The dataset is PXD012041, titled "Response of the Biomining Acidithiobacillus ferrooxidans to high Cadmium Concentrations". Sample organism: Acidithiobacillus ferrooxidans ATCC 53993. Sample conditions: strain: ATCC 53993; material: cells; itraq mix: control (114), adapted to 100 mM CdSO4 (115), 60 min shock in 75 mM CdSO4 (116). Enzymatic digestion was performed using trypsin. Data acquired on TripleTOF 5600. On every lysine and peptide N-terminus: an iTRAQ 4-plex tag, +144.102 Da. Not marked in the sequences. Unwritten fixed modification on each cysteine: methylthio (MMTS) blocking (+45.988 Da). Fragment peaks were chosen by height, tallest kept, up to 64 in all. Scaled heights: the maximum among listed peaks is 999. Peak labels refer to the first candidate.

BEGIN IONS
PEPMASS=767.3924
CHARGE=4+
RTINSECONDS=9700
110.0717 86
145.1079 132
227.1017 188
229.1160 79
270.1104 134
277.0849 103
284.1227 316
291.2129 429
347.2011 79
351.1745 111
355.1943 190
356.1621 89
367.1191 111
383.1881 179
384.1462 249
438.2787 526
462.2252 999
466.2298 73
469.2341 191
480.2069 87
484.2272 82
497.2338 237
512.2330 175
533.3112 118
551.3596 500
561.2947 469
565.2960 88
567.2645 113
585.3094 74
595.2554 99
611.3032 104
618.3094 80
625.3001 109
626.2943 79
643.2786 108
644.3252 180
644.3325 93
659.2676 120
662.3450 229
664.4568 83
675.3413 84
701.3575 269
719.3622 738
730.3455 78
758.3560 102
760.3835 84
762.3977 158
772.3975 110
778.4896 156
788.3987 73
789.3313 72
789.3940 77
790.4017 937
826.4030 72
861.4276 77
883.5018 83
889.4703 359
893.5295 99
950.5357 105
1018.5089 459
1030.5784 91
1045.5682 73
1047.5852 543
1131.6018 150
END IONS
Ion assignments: intact tag (145.1079); int PE (227.1017); int VE (229.1160); int EM[+15.9949] (277.0849); int PEG (284.1227); y1 (291.2129); b2 (347.2011); int PEGV (383.1881); int PGDN (384.1462); y2 (438.2787); b3 (462.2252); int PGDNI (497.2338); int PEGVE (512.2330); y3 (551.3596); b4 (561.2947); b5-H2O (644.3325); int PEGVEM[+15.9949] (659.2676); b5 (662.3450); y4 (664.4568); b6-H2O (701.3575); b6 (719.3622); b7-H2O (772.3975); y5 (778.4896); b7 (790.4017); b8 (889.4703); y7 (950.5357); b9 (1018.5089); y8 (1047.5852); b10 (1131.6018)
Putative peptide: TTDVTGAVELPEGVEM[+15.9949]VMPGDNILFK
Match confidence: 50%
Could also be: TTDVTGAVELPEGVEMVM[+15.9949]PGDNILFK (confidence 45%)